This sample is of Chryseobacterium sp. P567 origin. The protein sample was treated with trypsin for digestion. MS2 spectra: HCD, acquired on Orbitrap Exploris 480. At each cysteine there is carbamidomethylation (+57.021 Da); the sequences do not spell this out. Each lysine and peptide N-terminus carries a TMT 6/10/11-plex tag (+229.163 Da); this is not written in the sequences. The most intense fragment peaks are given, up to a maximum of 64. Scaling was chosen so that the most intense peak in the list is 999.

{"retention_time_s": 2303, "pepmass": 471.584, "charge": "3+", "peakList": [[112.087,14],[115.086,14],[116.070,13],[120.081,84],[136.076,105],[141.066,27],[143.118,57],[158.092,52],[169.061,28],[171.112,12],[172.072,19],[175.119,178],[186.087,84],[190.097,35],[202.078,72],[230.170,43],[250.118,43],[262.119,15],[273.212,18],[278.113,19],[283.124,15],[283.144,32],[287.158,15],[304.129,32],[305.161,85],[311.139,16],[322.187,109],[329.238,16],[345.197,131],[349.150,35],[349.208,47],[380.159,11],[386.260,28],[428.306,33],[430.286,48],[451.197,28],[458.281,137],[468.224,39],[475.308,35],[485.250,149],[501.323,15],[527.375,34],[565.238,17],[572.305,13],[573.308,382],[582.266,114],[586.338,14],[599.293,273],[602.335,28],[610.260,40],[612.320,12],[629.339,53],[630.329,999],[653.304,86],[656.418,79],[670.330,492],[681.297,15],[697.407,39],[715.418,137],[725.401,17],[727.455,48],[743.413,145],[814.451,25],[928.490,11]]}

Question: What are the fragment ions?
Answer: 175.119 [y1 +R], 322.187 [y2 +F], 485.250 [y3 +Y], 599.293 [y4 +N], 670.330 [y5 +A], 345.197 [b1 +D], 458.281 [b2 +L], 573.308 [b3 +D], 630.329 [b4 +G], 743.413 [b5 +I], 814.451 [b6 +A], 928.490 [b7 +N], 158.092 [y1-NH3], 305.161 [y2-NH3], 468.224 [y3-NH3], 582.266 [y4-NH3], 653.304 [y5-NH3], 612.320 [b4-H2O], 725.401 [b5-H2O], 430.286 [a2], 602.335 [a4], 715.418 [a5], 143.118 [internal-GI-CO], 171.112 [internal-GI], 186.087 [internal-AN], 250.118 [internal-NY-CO], 278.113 [internal-NY], 283.144 [internal-YF-CO], 311.139 [internal-YF], 349.150 [internal-ANY], 112.087 [R-NH3 immonium], 120.081 [F immonium], 136.076 [Y immonium], 230.170 [whole tag]

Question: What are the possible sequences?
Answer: DLDGIANYFR (99%)

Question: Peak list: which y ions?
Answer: y1, y2, y3, y4 and y5.

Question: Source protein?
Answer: Ferritin (AOB46_17030, A0A0N0ZTX4, Chryseobacterium indologenes), residues 35 to 44 (shared; other genes: 4).